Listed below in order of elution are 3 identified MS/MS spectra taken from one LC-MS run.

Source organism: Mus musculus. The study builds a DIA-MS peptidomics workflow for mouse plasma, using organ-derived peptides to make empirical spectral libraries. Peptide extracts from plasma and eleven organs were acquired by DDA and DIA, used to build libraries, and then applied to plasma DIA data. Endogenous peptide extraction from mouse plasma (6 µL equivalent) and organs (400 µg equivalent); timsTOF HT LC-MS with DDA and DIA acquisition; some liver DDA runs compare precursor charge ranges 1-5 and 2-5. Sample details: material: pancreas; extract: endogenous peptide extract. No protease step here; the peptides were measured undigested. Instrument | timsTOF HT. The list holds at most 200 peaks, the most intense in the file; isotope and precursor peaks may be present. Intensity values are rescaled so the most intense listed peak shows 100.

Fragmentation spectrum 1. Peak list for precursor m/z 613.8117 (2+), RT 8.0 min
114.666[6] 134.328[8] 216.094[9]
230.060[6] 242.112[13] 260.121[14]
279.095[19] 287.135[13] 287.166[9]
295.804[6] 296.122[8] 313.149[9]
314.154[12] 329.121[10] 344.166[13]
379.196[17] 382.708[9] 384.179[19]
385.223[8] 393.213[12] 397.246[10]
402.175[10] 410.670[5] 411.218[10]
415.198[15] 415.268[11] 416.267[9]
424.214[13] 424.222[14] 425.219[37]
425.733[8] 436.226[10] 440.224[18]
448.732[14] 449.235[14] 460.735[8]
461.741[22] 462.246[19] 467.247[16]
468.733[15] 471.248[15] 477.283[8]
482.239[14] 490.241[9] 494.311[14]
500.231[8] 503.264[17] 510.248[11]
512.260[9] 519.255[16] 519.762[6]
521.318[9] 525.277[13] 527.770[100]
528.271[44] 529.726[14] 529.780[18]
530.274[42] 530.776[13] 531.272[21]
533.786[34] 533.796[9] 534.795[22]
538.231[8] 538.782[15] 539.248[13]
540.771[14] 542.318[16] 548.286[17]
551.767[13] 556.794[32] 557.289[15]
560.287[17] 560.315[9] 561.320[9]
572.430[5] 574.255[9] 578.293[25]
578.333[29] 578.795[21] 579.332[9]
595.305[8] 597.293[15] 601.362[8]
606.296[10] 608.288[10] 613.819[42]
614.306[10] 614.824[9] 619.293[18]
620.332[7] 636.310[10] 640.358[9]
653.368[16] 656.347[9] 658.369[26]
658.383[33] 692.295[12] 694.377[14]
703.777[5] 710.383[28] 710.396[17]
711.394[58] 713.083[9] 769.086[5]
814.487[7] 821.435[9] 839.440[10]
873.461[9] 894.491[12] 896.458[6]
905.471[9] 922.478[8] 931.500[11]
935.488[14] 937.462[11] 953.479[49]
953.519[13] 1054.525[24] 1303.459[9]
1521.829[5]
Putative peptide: ATTGWGKTKYN (0.99)
PTMs: none
Chemical formula: C55H83N15O17
Matched intensity: 29%
Precursor neutral mass: 1225.609 Da
Residues the ladder does not order: Y10-N11
Assigned peaks: 296.122 y2+ | 424.222 y3+ | 525.277 y4+ | 653.368 y5+ | 710.383 y6+ | 896.458 y7+ | 448.732 y7++ | 953.479 y8+ | 1054.525 y9+ | 527.770 y9++ | 578.293 y10++ | 574.255 b6+ | 931.500 b9+ | 279.095 y2-NH3+ | 440.224 y7-NH3++ | 935.488 y8-H2O+ | 468.733 y8-NH3++ | 519.255 y9-NH3++ | 313.149 b4-H2O+ | 538.782 b10-H2O++ | 393.213 internal TKY | 402.175 internal TGWG | 415.268 internal GKTK | 449.235 y7++ isotope | 528.271 y9++ isotope | 578.795 y10++ isotope

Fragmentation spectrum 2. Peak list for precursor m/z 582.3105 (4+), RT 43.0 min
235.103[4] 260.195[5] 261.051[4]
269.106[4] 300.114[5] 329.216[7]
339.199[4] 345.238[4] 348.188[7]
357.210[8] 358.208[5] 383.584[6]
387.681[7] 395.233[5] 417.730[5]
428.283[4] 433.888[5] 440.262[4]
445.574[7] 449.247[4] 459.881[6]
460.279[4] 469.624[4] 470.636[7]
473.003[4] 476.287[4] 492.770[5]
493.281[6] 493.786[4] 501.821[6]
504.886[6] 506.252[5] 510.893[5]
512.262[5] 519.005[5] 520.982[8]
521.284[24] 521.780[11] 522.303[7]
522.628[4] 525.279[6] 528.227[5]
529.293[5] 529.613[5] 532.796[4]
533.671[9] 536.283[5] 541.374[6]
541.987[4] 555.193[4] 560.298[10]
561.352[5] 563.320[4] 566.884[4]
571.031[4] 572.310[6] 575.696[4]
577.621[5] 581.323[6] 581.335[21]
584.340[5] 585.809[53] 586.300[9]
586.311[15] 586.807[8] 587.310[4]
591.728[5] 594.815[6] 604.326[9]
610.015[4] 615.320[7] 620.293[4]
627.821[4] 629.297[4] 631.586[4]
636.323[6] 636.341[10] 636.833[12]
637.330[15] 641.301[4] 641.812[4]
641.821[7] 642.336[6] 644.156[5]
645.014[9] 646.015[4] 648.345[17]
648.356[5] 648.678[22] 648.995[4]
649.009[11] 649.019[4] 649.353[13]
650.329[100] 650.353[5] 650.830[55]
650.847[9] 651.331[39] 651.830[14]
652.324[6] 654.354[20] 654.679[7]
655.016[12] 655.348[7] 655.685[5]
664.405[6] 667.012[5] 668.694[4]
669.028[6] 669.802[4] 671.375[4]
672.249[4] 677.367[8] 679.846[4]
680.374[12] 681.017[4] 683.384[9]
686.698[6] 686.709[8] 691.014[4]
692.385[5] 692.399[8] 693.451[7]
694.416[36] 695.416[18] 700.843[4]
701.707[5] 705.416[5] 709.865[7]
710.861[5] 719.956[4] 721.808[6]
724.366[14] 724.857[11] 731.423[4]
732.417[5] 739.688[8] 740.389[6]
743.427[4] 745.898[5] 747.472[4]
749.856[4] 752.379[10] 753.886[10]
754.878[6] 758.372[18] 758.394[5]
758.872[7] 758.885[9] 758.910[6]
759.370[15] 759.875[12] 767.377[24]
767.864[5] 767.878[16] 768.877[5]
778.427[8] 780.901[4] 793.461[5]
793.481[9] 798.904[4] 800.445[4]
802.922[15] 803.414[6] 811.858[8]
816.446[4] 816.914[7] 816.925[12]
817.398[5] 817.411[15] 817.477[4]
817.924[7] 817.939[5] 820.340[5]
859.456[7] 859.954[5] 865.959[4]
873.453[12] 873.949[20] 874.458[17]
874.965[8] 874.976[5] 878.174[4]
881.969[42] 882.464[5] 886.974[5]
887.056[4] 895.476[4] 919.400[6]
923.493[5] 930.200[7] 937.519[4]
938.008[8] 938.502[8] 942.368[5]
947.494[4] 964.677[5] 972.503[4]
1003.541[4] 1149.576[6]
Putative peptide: TLRMRGTPAGEEFSVLKSLFS (0.90)
PTMs: none
Chemical formula: C103H168N28O31S
Matched intensity: 34%
Precursor neutral mass: 2325.213 Da
Residues the ladder does not order: T1-G6, P8-A9, F13-S14, K17-S18, L19-S21
Assigned peaks: 694.416 y6+ | 793.481 y7+ | 358.208 b6++ | 816.446 b7+ | 492.770 b9++ | 521.284 b10++ | 585.809 b11++ | 650.329 b12++ | 433.888 b12+++ | 767.377 b14++ | 816.914 b15++ | 873.453 b16++ | 654.354 b18+++ | 235.103 y2-H2O+ | 348.188 y3-H2O+ | 563.320 y5-H2O+ | 339.199 y6-NH3++ | 641.821 b12-NH3++ | 758.372 b14-H2O++ | 972.503 b18-NH3++ | 476.287 internal KSLF | 586.311 b11++ isotope | 650.830 b12++ isotope | 651.331 b12++ 2nd isotope | 651.830 b12++ 3rd isotope | 695.416 y6+ isotope | 758.872 b14-H2O++ isotope | 767.878 b14++ isotope | 873.949 b16++ isotope | 874.458 b16++ 2nd isotope | 874.965 b16++ 3rd isotope

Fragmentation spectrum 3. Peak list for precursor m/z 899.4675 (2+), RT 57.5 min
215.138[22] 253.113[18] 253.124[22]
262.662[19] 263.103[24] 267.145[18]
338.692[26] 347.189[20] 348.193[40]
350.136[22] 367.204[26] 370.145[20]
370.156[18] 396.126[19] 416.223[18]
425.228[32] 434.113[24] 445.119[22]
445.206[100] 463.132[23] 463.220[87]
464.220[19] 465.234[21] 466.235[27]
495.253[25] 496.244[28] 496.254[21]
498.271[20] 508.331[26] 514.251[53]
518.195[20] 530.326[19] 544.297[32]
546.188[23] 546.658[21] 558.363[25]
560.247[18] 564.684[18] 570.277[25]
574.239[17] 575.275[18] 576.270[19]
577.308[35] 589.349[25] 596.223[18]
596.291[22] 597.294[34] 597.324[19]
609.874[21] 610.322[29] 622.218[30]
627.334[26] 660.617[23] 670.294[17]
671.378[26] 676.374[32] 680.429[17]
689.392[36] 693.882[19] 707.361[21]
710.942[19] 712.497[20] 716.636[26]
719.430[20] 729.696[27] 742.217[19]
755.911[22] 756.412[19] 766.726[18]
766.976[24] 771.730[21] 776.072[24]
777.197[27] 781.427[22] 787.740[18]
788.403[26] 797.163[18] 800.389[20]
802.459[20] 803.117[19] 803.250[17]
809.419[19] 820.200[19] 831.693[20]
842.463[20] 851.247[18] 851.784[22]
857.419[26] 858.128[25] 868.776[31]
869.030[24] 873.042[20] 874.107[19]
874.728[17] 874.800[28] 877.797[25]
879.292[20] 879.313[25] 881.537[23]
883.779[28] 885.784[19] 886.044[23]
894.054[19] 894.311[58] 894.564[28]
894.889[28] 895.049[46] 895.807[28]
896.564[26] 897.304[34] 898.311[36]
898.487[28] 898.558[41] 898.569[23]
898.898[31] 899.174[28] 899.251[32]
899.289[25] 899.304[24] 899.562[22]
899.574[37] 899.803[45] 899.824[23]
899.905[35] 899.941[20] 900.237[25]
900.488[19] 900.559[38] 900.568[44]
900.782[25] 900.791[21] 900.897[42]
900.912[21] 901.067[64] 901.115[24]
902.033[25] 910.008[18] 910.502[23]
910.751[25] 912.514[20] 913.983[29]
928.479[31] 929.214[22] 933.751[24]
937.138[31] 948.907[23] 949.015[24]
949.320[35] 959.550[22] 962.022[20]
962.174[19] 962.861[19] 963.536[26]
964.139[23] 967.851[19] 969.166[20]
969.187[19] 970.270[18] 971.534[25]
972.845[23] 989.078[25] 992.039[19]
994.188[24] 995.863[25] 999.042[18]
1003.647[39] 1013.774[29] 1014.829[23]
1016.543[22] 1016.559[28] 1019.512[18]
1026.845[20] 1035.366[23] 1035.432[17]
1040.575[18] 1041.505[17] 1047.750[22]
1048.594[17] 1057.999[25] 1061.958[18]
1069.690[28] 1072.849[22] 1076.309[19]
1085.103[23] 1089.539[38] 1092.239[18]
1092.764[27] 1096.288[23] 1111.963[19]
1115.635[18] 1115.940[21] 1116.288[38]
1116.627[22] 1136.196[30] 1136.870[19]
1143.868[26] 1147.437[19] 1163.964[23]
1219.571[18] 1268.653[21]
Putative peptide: DFSLILDDVAITELSF (0.90)
PTMs: none
Chemical formula: C83H128N16O28
Matched intensity: 9%
Precursor neutral mass: 1796.920 Da
Residues the ladder does not order: D1-F2, D7-A10, E13-F16
Assigned peaks: 495.253 y4+ | 596.291 y5+ | 263.103 b2+ | 350.136 b3+ | 463.220 b4+ | 689.392 b6+ | 1089.539 b10+ | 348.193 y3-H2O+ | 445.206 b4-H2O+ | 671.378 b6-H2O+ | 464.220 b4+ isotope